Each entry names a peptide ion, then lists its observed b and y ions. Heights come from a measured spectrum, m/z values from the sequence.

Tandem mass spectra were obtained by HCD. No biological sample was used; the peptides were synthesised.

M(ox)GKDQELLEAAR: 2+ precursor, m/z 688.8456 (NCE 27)
175.12:216 y1
205.06:106 b2
246.16:45 y2
317.19:259 y3
333.16:201 b3
446.24:229 y4
448.19:140 b4
559.32:293 y5
576.24:39 b5
586.82:407 y10(2+)
615.33:134 y11(2+)
672.40:390 y6
705.29:55 b6
801.45:328 y7
818.37:66 b7
929.51:434 y8
1044.53:999 y9
1060.50:104 b9
1202.57:42 b11
1229.65:54 y11

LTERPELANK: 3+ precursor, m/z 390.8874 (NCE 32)
131.08:13 y2(2+)
147.11:683 y1
215.14:119 b2
261.16:544 y2
299.17:26 b5(2+)
332.19:195 y3
336.19:18 y6(2+)
363.69:66 b6(2+)
414.24:140 y7(2+)
445.28:105 y4
478.76:397 y8(2+)
500.28:18 b4
512.77:13 b9(2+)
529.29:999 y9(2+)
574.32:14 y5
597.34:46 b5
671.37:148 y6
726.38:481 b6
827.47:31 y7
839.46:21 b7
910.50:12 b8
956.52:7 y8

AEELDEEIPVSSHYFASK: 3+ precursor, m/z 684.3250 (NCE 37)
147.11:264 y1
201.09:999 b2
234.14:147 y2
305.18:103 y3
330.13:369 b3
420.21:32 y7(2+)
452.25:150 y4
463.72:72 y8(2+)
513.26:51 y9(2+)
561.78:424 y10(2+)
615.31:194 y5
752.37:142 y6
839.40:96 y7
861.42:37 y15(2+)
926.44:387 y8
1025.51:97 y9
1122.56:937 y10
1235.64:79 y11

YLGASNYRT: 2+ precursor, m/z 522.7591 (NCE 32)
120.07:35 y1
276.17:8 y2
277.15:80 b2
334.18:51 b3
439.23:13 y3
441.23:18 y8(2+)
463.23:18 b8(2+)
553.27:27 y4
640.30:122 y5
711.34:68 y6
768.36:999 y7
769.35:270 b7
881.45:115 y8
925.45:6 b8

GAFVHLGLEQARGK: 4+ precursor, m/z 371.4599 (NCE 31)
129.07:569 b2
147.11:153 y1
204.13:84 y2
216.14:18 y4(2+)
276.13:14 b3
280.17:82 y5(2+)
344.69:126 y6(2+)
360.24:164 y3
370.21:871 y10(3+)
401.23:170 y7(2+)
403.24:210 y11(3+)
429.74:552 y8(2+)
431.27:740 y4
452.26:152 y12(3+)
486.29:559 y9(2+)
554.81:876 y10(2+)
559.33:999 y5
604.35:122 y11(2+)
625.35:19 b6
688.37:578 y6
801.46:116 y7
858.48:774 y8
971.56:295 y9

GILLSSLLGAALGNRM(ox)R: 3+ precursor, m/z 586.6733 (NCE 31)
171.11:157 b2
175.12:34 y1
284.20:281 b3
397.28:24 b4
481.25:64 y9(2+)
537.80:100 y10(2+)
594.34:65 y11(2+)
637.85:156 y12(2+)
681.37:999 y13(2+)
737.91:612 y14(2+)
794.45:467 y15(2+)

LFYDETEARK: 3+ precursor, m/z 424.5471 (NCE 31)
147.11:377 y1
261.16:181 b2
302.67:87 y5(2+)
303.21:66 y2
367.20:204 y6(2+)
374.25:316 y3
424.22:498 b3
424.71:368 y7(2+)
503.29:433 y4
506.24:999 y8(2+)
539.25:52 b4
579.77:479 y9(2+)
604.34:650 y5
733.38:547 y6
848.41:927 y7
1011.47:156 y8

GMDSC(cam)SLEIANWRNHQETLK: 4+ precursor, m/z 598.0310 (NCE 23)
147.11:18 y1
189.07:210 b2
304.10:96 b3
361.24:6 y3
378.21:6 y6(2+)
391.13:35 b4
466.24:11 y11(3+)
490.29:6 y4
503.94:21 y12(3+)
513.28:7 y8(2+)
546.95:10 y13(3+)
551.16:9 b5
584.64:20 y14(3+)
606.32:17 y9(2+)
613.66:81 y15(3+)
638.19:21 b6
663.34:89 y10(2+)
667.00:228 y16(3+)
696.01:254 y17(3+)
698.86:192 y11(2+)
734.35:999 y18(3+)
755.40:197 y12(2+)
755.40:197 y6
819.92:297 y13(2+)
876.46:141 y14(2+)
880.32:9 b8
919.98:229 y15(2+)
999.99:56 y16(2+)